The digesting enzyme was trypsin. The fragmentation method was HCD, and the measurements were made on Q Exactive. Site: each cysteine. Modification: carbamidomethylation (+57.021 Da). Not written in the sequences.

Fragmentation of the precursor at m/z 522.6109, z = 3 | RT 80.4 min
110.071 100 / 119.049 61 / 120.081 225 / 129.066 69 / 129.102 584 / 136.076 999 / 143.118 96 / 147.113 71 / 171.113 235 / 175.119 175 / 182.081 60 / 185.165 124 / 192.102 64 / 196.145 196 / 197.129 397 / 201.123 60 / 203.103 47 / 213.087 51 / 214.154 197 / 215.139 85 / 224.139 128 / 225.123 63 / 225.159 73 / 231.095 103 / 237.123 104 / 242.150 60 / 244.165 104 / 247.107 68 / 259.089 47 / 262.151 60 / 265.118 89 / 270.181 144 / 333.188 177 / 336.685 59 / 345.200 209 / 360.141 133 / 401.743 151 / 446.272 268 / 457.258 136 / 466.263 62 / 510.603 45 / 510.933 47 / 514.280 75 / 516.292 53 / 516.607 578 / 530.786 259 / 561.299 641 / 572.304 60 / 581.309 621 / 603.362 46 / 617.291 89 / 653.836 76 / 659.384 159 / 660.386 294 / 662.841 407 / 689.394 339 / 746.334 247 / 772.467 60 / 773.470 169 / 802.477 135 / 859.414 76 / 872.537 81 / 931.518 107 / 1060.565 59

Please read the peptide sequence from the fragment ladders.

The neutral mass is 1564.811 Da for the 3+ precursor at m/z 522.6109.

The y-ion series, read from the C-terminus, with a start of 19.018 (water plus a proton):
y1 175.119: +156.101 = R
y2 262.151: +87.032 = S
y3 333.188: +71.037 = A
y4 446.272: +113.084 = L/I
y5 561.299: +115.027 = D
y6 689.394: +128.095 = K
y7 802.477: +113.083 = L/I
y8 931.518: +129.041 = E
y9 1060.565: +129.047 = E
What remains between the final y ion and the whole peptide (MH+)? 505.25 = a gap, not read here

These singly charged ions give only part of the sequence: {505.25}EELKDLASR. L is written for L/I.

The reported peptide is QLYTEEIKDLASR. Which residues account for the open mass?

Gap 505.25 -> QLYT (505.254)
Its calculated mass is 1564.810 Da, and the precursor gives 1564.811.

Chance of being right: 99%
Assigned peaks:
136.08: immonium Y
175.12: y1
203.10: int. TE-CO
213.09: int. TE-H2O
214.15: a2
224.14: b2-H2O
225.12: b2-NH3
231.10: int. TE
237.12: int. YT-CO
242.15: b2
247.11: int. YT-H2O
262.15: y2
265.12: int. YT
333.19: y3
336.69: y6-NH3++
345.20: y6++
360.14: int. TEE
401.74: y7++
446.27: y4
457.26: y8-H2O++
466.26: y8++
516.61: precursor-H2O+++
530.79: y9++
561.30: y5
572.30: y10-H2O++
581.31: y10++
617.29: b5-H2O
653.84: y11-H2O++
662.84: y11++
689.39: y6
746.33: b6-H2O
802.48: y7
859.41: b7-H2O
931.52: y8
1060.57: y9